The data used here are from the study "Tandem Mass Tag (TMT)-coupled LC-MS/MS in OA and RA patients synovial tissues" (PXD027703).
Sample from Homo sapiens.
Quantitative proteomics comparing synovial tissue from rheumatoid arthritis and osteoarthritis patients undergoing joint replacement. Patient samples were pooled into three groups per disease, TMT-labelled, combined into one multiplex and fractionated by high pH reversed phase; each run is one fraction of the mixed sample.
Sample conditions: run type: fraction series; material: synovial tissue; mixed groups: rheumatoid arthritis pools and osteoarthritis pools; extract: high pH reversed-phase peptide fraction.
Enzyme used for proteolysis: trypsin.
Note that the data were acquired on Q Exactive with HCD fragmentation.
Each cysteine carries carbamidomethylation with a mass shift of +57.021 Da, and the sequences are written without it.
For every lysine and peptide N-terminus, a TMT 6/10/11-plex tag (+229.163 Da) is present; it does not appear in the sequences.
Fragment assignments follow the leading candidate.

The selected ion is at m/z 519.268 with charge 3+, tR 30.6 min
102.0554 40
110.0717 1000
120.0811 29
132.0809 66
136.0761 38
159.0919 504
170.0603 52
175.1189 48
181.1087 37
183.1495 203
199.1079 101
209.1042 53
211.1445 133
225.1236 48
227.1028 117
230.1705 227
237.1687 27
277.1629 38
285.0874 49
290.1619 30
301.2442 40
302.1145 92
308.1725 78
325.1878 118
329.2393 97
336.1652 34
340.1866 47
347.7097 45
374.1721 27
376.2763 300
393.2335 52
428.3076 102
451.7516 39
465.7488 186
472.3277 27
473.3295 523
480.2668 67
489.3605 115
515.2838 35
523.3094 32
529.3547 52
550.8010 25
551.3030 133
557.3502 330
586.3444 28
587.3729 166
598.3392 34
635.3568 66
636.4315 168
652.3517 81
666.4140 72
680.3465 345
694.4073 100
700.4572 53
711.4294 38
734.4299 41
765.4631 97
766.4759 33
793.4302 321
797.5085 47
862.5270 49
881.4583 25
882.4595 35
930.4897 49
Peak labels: 102.06 = imm(E), 110.07 = imm(H), 136.08 = imm(Y), 159.09 = imm(W), 230.17 = intact tag, 302.11 = y2-NH3, 308.17 = internal HVA, 393.23 = b1, 465.75 = b6(2+), 480.27 = b2, 515.28 = b7(2+), 523.31 = a3, 550.80 = b8(2+), 551.30 = b3, 652.35 = a4, 680.35 = b4, 793.43 = b5, 930.49 = b6
Rank 1: YSAELHVAHWN
Confidence: 0.99
Molecular formula: C69[13C]4H103N18[15N]O19
Calculated mass: 1554.7782 Da
Backbone bonds with an ion: 8 of 10
Source protein: Carbonic anhydrase 1 (CA1, P00915)
Species: Homo sapiens
Termini: one end was not made by the enzyme